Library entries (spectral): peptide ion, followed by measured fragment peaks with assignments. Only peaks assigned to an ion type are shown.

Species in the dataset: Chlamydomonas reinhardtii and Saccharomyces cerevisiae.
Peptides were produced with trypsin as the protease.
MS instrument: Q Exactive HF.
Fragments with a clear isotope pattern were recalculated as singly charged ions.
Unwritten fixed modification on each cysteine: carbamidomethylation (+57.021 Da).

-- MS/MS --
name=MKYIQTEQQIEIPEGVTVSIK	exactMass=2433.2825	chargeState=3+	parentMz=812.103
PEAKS
- 199.11(29) [internal-PE-CO]
- 215.14(59) [y4-NH3++]
- 227.10(41) [internal-PE]
- 242.15(31) [internal-IQ]
- 243.13(40) [internal-IE]
- 260.14(32) [b2]
- 347.23(35) [y3]
- 383.19(38) [internal-PEGV]
- 536.29(40) [b4]
- 547.35(49) [y5]
- 583.30(31) [internal-PEGVTV]
- 664.35(39) [b5]
- 703.43(108) [y7]
- 747.39(37) [b6-H2O]
- 765.41(27) [b6]
- 894.45(30) [b7]
- 929.53(999) [y9]
- 1004.48(27) [b8-H2O]
- 1022.49(59) [b8]
- 1042.62(95) [y10]
- 1133.54(38) [b9-NH3]
- 1171.65(94) [y11]
- 1263.63(44) [b10]
- 1392.68(95) [b11]
Probability: 99%